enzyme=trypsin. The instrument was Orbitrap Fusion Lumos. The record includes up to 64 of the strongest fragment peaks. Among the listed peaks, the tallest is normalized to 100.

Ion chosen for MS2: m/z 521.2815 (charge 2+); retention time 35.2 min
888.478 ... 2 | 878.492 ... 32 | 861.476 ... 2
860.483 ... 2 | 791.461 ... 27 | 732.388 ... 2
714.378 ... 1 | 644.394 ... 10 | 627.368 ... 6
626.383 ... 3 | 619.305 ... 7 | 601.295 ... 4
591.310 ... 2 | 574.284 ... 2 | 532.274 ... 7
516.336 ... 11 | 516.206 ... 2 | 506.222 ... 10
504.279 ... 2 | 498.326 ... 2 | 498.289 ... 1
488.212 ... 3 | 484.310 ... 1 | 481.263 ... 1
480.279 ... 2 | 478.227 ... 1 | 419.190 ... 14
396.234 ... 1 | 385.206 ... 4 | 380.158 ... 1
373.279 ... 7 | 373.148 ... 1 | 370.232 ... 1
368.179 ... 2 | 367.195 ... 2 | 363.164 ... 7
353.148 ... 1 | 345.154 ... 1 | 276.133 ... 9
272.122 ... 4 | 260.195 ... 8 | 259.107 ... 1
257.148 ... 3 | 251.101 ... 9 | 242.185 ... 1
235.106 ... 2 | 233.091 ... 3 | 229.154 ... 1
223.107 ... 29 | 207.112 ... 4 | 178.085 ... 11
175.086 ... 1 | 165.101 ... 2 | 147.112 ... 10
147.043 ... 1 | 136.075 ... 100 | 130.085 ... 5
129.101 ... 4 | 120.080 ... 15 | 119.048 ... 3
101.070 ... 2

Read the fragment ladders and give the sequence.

Since the precursor at m/z 521.2815 has charge 2+, its neutral mass is 1040.548 Da.

y ladder from the C-terminus, baseline water + proton = 19.018:
y1 147.112: +128.094 = K
y2 260.195: +113.083 = L/I
y3 373.279: +113.084 = L/I
y4 516.336: +143.057 = E(+14.02)
y5 644.394: +128.058 = Q
y6 791.461: +147.067 = F
y7 878.492: +87.031 = S
Intact peptide (MH+) less the final y ion: 163.06 = Y

The peptide that matches is YSFQE[Methyl]LIK, with a calculated mass of 1040.554 Da. These steps cannot tell L from I.

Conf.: 90%
Ion assignments:
147.112: y1 +K
260.195: y2 +I
373.279: y3 +L
516.336: y4 +E[Methyl]
644.394: y5 +Q
791.461: y6 +F
396.234: y6++
878.492: y7 +S
251.101: b2 +YS
129.101: y1-H2O
130.085: y1-NH3
242.185: y2-H2O
498.326: y4-H2O
626.383: y5-H2O
627.368: y5-NH3
860.483: y7-H2O
233.091: b2-H2O
380.158: b3-H2O
223.107: a2
207.112: internal SF-CO
229.154: internal E[Methyl]L-CO
235.106: internal SF
257.148: internal E[Methyl]L
272.122: internal QE[Methyl]
276.133: internal FQ
345.154: internal SFQ-H2O
363.164: internal SFQ
367.195: internal QE[Methyl]L-H2O
370.232: internal E[Methyl]LI
385.206: internal QE[Methyl]L
419.190: internal FQE[Methyl]
498.289: internal QE[Methyl]LI
506.222: internal SFQE[Methyl]
532.274: internal FQE[Methyl]L
101.070: Imm-Q
120.080: Imm-F
136.075: Imm-Y